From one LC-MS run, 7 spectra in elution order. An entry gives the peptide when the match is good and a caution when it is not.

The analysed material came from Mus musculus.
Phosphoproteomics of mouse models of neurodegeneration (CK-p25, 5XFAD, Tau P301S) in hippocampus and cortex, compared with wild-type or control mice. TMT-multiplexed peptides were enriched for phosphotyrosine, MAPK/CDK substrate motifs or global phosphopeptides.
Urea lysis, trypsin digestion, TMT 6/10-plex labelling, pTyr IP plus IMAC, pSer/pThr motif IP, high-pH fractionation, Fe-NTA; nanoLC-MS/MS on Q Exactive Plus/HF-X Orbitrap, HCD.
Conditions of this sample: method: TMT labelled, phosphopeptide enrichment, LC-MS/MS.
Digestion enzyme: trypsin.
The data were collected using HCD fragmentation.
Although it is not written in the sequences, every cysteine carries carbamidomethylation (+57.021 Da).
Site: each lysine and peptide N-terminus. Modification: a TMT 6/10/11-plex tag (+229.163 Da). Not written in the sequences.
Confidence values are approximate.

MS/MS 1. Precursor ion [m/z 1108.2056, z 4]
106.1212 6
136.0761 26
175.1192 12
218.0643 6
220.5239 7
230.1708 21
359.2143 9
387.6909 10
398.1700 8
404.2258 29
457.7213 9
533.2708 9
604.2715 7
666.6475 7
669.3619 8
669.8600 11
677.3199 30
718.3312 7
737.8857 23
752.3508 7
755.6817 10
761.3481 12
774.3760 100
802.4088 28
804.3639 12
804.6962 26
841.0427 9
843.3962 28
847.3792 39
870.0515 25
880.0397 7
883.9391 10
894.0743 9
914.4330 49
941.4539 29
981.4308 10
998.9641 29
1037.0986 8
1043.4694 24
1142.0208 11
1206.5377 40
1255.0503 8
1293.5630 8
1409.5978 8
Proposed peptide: EYGSQEGKHEYDDSSEEQS[Phospho]AEDSYEAS[Phospho]PGSETQR (0.35); else EYGSQEGKHEYDDSS[Phospho]EEQSAEDSYEAS[Phospho]PGSETQR (0.35); else EYGSQEGKHEYDDS[Phospho]SEEQSAEDSYEAS[Phospho]PGSETQR (0.20); else EYGSQEGKHEYDDSSEEQSAEDS[Phospho]YEAS[Phospho]PGSETQR (0.05)
Localization is not certain.
Protein: RNA-binding protein 10 (Rbm10, Q99KG3)
Interpreted peaks, taking the likeliest candidate: y1 (175.1192) | y3 (404.2258) | y4 (533.2708) | y6 (677.3199) | y7 (774.3760) | y7(2+) (387.6909) | b1 (359.2143) | b8(2+) (669.3619) | b9(2+) (737.8857) | b10(2+) (802.4088) | b11(2+) (883.9391) | b12(2+) (941.4539) | b13(2+) (998.9641) | y8-H3PO4 (843.3962) | y9-H3PO4 (914.4330) | y9-H3PO4(2+) (457.7213) | y10-H3PO4 (1043.4694) | y11-H3PO4 (1206.5377) | y12-H3PO4 (1293.5630) | b16-NH3(2+) (1142.0208) | immonium Y (136.0761) | cleaved tag (230.1708) | b8(2+) 13C (669.8600)

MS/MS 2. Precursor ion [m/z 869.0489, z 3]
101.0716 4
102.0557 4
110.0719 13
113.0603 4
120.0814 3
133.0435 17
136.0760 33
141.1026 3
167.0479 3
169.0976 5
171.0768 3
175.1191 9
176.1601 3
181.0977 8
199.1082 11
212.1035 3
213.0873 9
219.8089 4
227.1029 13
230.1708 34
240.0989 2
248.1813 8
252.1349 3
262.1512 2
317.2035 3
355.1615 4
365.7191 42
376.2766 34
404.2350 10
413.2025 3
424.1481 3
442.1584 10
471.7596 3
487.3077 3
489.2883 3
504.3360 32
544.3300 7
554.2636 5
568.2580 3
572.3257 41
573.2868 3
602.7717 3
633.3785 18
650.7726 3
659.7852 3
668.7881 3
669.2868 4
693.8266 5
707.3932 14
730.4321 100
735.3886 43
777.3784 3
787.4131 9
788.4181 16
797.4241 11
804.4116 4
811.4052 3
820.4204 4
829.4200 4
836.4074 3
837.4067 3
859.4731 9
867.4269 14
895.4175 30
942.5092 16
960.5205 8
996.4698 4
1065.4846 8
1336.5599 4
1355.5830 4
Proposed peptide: SSPAYCTS[Phospho]SS[Phospho]DITEPEQK (0.25); else SSPAYCTS[Phospho]S[Phospho]SDITEPEQK (0.20); else SSPAYCTS[Phospho]SSDIT[Phospho]EPEQK (0.15); else SSPAYCTSS[Phospho]S[Phospho]DITEPEQK (0.10)
Localization is not certain.
Interpreted peaks, taking the likeliest candidate: y1 (376.2766) | y2 (504.3360) | y3 (633.3785) | y4 (730.4321) | y4(2+) (365.7191) | y5 (859.4731) | y6 (960.5205) | b1 (317.2035) | b2 (404.2350) | b4 (572.3257) | b5 (735.3886) | b6 (895.4175) | b7 (996.4698) | y2-NH3 (487.3077) | y6-H2O (942.5092) | y6-H2O(2+) (471.7596) | b8-H3PO4 (1065.4846) | a4 (544.3300) | a5 (707.3932) | a6 (867.4269) | int PA-CO (141.1026) | int PA (169.0976) | int EP-CO (199.1082) | int EP (227.1029) | int PEQ (355.1615) | immonium Q (101.0716) | immonium E (102.0557) | immonium C(cam) (133.0435) | immonium Y (136.0760) | cleaved tag (230.1708)

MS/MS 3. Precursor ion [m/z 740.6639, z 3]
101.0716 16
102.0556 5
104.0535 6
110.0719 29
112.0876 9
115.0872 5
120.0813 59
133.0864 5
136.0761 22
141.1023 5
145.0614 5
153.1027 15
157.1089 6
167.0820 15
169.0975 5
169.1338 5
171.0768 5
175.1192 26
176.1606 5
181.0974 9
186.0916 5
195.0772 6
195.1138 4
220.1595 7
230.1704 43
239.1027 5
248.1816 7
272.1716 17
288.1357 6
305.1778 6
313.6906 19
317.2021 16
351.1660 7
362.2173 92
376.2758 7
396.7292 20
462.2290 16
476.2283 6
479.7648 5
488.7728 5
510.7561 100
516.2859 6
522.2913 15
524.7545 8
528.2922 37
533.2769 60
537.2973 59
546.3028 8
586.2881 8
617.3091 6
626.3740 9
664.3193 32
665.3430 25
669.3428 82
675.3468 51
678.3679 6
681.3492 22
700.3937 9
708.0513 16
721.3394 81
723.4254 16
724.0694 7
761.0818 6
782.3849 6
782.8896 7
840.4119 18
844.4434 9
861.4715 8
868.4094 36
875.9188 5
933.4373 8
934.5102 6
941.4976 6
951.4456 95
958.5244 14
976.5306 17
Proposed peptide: STDMGFT[Phospho]PPSS[Phospho]PPTRPR (0.95)
Modifications: phosphorylation on T7 and phosphorylation on S11; Precursor error: +0.6 ppm; Protein: Kinesin-like protein KIF21B (Kif21b, Q9QXL1); Residues whose order the peaks leave open: T2-D3, P8-S11, P13-R15
Interpreted peaks: y1 (175.1192) | y2 (272.1716) | y5 (626.3740) | y5(2+) (313.6906) | y6 (723.4254) | y6(2+) (362.2173) | y10(2+) (586.2881) | b1 (317.2021) | b3 (533.2769) | b4 (664.3193) | b5 (721.3394) | b6 (868.4094) | y1-H2O (157.1089) | y5-NH3(2+) (305.1778) | y7-H3PO4(2+) (396.7292) | y9-H3PO4 (976.5306) | y9-H3PO4(2+) (488.7728) | y10-H3PO4(2+) (537.2973) | b7-H3PO4 (951.4456) | a6 (840.4119) | int PP (195.1138) | immonium M (104.0535) | immonium R-NH3 (112.0876) | immonium F (120.0813) | cleaved tag (230.1704)

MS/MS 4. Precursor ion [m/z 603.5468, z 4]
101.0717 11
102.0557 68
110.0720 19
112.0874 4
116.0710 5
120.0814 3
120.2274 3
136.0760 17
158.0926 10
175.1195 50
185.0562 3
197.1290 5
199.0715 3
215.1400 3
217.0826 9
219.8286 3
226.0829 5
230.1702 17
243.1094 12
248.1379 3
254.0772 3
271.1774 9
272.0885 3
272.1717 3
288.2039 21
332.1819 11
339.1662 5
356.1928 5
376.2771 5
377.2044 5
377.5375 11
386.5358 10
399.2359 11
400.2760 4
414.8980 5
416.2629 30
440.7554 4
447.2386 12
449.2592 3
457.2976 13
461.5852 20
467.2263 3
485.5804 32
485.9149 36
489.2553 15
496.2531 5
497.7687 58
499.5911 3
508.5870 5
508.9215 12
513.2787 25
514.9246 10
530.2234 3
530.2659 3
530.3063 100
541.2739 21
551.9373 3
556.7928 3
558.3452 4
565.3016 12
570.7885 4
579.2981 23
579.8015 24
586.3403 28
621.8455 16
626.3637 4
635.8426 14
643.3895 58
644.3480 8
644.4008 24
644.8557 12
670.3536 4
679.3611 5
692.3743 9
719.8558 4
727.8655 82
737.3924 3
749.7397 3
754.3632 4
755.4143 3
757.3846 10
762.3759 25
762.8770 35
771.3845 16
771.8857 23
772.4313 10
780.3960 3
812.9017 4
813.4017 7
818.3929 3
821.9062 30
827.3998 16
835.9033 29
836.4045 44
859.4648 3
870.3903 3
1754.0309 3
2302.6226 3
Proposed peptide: GLGEHRDYLS[Phospho]DSELNQLR (0.98)
Modifications: phosphorylation on S10; Precursor error: +4.1 ppm; Protein: Protein bassoon (Bsn, O88737); Residues whose order the peaks leave open: G1-L2, H5-D7, S10-D11
Interpreted peaks: y1 (175.1195) | y2 (288.2039) | y3 (416.2629) | y4 (530.3063) | y5 (643.3895) | y6 (772.4313) | y7 (859.4648) | b2 (400.2760) | b3 (457.2976) | b4 (586.3403) | b7(2+) (497.7687) | b7(3+) (332.1819) | b8(2+) (579.2981) | b8(3+) (386.5358) | b9(2+) (635.8426) | y1-NH3 (158.0926) | y2-NH3 (271.1774) | y3-NH3 (399.2359) | y4-NH3 (513.2787) | y5-NH3 (626.3637) | b7-NH3(2+) (489.2553) | b8-NH3(2+) (570.7885) | b10-H3PO4(2+) (670.3536) | b11-H3PO4(2+) (727.8655) | b12-H3PO4(2+) (771.3845) | b13-H3PO4(2+) (835.9033) | a4 (558.3452) | int SE-H2O (199.0715) | int SE (217.0826) | int NQ (243.1094) | int LNQ (356.1928) | immonium Q (101.0717) | immonium E (102.0557) | immonium H (110.0720) | immonium R-NH3 (112.0874) | immonium Y (136.0760) | cleaved tag (230.1702) | b8(2+) 13C (579.8015) | b12-H3PO4(2+) 13C (771.8857) | b13-H3PO4(2+) 13C (836.4045)

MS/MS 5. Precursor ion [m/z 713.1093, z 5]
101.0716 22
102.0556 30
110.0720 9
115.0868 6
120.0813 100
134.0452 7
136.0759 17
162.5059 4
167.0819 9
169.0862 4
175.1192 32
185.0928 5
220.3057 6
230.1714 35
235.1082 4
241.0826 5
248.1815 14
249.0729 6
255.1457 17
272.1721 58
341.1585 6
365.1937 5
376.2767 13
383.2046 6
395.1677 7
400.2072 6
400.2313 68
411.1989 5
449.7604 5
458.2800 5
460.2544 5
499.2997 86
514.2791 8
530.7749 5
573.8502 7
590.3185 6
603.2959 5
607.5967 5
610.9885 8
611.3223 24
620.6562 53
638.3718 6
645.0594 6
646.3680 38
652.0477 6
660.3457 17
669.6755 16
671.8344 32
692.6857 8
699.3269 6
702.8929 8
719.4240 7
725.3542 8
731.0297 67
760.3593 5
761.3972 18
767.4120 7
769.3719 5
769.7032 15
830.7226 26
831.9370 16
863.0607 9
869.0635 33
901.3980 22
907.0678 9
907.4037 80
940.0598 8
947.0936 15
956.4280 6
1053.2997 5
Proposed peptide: VEFRHEAEDCKFS[Phospho]DDS[Phospho]DDDFVQPR (0.99)
Modifications: phosphorylation on S13 and phosphorylation on S16; Precursor error: +2.9 ppm; Protein: Transcription intermediary factor 1-alpha (Trim24, Q64127); Residues whose order the peaks leave open: V1-E2, F3-H5, A7-D9, C10-K11, S13-D18
Interpreted peaks: y1 (175.1192) | y2 (272.1721) | y3 (400.2313) | y4 (499.2997) | y5 (646.3680) | y6 (761.3972) | b2 (458.2800) | b5(2+) (449.7604) | b6(2+) (514.2791) | b9(2+) (671.8344) | b11(3+) (620.6562) | b12(3+) (669.6755) | y2-NH3 (255.1457) | y3-NH3 (383.2046) | immonium Q (101.0716) | immonium E (102.0556) | immonium H (110.0720) | immonium F (120.0813) | cleaved tag (230.1714)

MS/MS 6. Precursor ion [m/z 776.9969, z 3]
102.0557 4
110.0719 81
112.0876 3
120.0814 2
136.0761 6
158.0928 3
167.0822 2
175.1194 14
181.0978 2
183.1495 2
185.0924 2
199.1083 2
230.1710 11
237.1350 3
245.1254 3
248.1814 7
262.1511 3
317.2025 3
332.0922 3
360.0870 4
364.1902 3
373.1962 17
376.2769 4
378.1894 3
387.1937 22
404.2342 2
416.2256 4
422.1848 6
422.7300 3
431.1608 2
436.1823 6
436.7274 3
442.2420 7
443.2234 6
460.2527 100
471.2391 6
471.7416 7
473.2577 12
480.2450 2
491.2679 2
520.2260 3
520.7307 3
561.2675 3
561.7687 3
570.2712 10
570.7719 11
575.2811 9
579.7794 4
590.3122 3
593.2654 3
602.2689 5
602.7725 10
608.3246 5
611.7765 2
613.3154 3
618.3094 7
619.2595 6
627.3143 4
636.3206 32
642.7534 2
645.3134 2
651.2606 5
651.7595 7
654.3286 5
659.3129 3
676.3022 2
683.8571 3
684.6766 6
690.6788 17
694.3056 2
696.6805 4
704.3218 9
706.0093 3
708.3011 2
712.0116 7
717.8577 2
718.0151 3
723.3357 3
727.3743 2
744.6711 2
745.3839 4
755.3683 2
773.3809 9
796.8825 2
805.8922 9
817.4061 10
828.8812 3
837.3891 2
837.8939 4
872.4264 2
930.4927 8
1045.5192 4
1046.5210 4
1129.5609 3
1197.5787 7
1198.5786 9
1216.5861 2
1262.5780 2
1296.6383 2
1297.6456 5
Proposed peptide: SSS[Phospho]YHVS[Phospho]M[Oxidation]DLLEDPTSR (0.95)
Modifications: phosphorylation on S3, phosphorylation on S7 and oxidation on M8; Precursor error: +4.4 ppm; Protein: Sodium channel protein type 2 subunit alpha (Scn2a, B1AWN6); Residues whose order the peaks leave open: S3-H5, V6-M8, P14-T15
Interpreted peaks: y1 (175.1194) | y2 (262.1511) | y4 (460.2527) | y5 (575.2811) | y6 (704.3218) | y7 (817.4061) | y8 (930.4927) | y9 (1045.5192) | b1 (317.2025) | b2 (404.2342) | b5(2+) (436.1823) | y1-NH3 (158.0928) | y2-NH3 (245.1254) | y4-H2O (442.2420) | y4-NH3 (443.2234) | b3-H3PO4 (473.2577) | b4-H3PO4 (636.3206) | b5-H3PO4 (773.3809) | b5-H3PO4(2+) (387.1937) | b6-H3PO4(2+) (436.7274) | b7-H3PO4(2+) (520.2260) | b9-H3PO4(2+) (651.2606) | int PT-H2O (181.0978) | int PT (199.1083) | int HV (237.1350) | immonium E (102.0557) | immonium H (110.0719) | immonium R-NH3 (112.0876) | immonium Y (136.0761) | cleaved tag (230.1710) | b7-H3PO4(2+) 13C (520.7307) | b9-H3PO4(2+) 13C (651.7595) | y9 13C (1046.5210)

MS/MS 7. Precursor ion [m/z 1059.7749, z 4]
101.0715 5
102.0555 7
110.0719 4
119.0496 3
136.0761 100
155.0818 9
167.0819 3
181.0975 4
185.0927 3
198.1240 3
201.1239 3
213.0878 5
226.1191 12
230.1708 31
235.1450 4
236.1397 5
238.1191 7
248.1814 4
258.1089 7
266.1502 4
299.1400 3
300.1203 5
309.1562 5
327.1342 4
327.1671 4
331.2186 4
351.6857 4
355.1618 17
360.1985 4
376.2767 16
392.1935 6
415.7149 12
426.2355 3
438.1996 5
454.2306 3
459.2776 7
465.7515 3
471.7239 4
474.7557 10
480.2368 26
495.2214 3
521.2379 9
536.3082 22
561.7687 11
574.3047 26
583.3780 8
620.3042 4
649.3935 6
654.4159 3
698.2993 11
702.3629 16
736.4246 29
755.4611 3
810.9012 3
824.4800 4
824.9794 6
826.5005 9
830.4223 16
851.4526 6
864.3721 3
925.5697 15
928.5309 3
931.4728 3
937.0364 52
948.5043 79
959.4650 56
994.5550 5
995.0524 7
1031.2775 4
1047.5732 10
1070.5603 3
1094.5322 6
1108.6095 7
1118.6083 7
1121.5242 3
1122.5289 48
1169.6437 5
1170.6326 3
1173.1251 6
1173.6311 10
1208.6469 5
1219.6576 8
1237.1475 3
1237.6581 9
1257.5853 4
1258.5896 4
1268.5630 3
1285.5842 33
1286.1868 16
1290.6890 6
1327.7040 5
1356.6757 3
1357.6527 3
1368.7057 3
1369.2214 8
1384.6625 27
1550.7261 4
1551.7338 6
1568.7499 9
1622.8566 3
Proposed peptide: TQDQQEYYVTT[Phospho]PGAEVEDPQKATAVPDSLCK (0.80); else TQDQQEYYVT[Phospho]TPGAEVEDPQKATAVPDSLCK (0.20)
Localization is not certain.
Protein: Ankyrin-2 (Ank2, Q8C8R3)
Interpreted peaks, taking the likeliest candidate: y1 (376.2767) | y2 (536.3082) | y3 (649.3935) | y4 (736.4246) | y5 (851.4526) | y6 (948.5043) | y6(2+) (474.7557) | y7 (1047.5732) | y8 (1118.6083) | y9 (1219.6576) | y10 (1290.6890) | y11(2+) (824.4800) | y13(2+) (937.0364) | y14(2+) (994.5550) | y16(2+) (1108.6095) | y17(2+) (1173.1251) | y18(2+) (1208.6469) | y19(2+) (1237.1475) | b1 (331.2186) | b2 (459.2776) | b3 (574.3047) | b4 (702.3629) | b5 (830.4223) | b6 (959.4650) | b7 (1122.5289) | b8 (1285.5842) | b9 (1384.6625) | y4-NH3(2+) (360.1985) | y6-NH3 (931.4728) | y6-H2O(2+) (465.7515) | y13-NH3(2+) (928.5309) | b8-NH3 (1268.5630) | b11-H3PO4 (1568.7499) | b23-H2O(2+) (1550.7261) | a7 (1094.5322) | int PG (155.0818) | int DP-CO (185.0927) | int PQ-CO (198.1240) | int VT (201.1239) | int DP (213.0878) | int PQ (226.1191) | int QE (258.1089) | int YY-CO (299.1400) | int PDS (300.1203) | int YY (327.1342) | int PGAE (355.1618) | int PGAEV (454.2306) | int PQK (583.3780) | int PQKA (654.4159) | int PQKAT (755.4611) | int PQKATA (826.5005) | immonium Q (101.0715) | immonium E (102.0555) | immonium Y (136.0761) | cleaved tag (230.1708) | y11(2+) 13C (824.9794) | y14(2+) 13C (995.0524) | y17(2+) 13C (1173.6311) | y19(2+) 13C (1237.6581)